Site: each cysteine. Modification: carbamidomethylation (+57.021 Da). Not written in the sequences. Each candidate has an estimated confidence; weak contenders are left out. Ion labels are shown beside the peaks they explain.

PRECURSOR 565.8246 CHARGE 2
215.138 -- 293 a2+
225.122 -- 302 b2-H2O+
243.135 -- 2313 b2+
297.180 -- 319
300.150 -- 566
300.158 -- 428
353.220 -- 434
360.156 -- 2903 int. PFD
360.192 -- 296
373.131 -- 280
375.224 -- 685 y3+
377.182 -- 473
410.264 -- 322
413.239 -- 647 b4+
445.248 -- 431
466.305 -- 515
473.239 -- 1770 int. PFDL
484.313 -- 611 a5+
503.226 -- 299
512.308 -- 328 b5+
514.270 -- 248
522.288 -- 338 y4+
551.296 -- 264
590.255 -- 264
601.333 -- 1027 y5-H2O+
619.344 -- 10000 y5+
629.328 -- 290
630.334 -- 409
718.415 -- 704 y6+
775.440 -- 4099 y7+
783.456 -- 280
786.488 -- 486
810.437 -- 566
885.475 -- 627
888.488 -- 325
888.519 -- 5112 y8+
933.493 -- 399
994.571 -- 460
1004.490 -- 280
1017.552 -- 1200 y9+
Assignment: LELGVPFDLK - almost certain, 99%
Modifications: none | Chemical formula: C54H87N11O15 | Calculated mass: 1129.6383 Da | Backbone bonds with an ion: 7 of 9 | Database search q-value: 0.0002 | Source protein: Glutathione S-transferase (CCNA_01602, A0A0H3C8D0) | Protein's organism: Caulobacter vibrioides | Measured neutral mass: 1129.635 Da | Peptide ends: one end was not made by the enzyme | Order not fixed by the main ion series: D8-K10

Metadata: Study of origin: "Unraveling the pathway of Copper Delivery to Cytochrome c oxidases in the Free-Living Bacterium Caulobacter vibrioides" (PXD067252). Sample: Caulobacter vibrioides NA1000. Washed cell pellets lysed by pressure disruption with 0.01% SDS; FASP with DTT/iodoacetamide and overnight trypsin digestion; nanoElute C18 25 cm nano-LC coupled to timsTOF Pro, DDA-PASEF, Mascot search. Sample details: strain: NA1000; material: whole cells. Peptides were produced with trypsin as the protease. Note that the instrument was timsTOF Pro.